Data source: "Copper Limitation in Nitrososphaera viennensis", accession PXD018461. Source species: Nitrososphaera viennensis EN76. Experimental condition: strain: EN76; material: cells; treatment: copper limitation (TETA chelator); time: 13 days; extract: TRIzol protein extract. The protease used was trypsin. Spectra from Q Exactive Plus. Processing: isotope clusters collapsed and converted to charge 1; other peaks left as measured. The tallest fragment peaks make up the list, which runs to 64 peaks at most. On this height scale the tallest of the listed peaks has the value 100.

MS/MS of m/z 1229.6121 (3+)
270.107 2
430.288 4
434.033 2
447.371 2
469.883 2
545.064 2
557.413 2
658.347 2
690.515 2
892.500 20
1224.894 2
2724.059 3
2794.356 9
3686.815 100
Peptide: RSSSC[Carbamidomethyl]TAVAPSSTANLGPGYDVFGLALDALYDRVR (60%)
Precursor neutral mass: 3685.814 Da
What each peak is:
3686.815	precursor+
892.500	y7+
430.288	y3+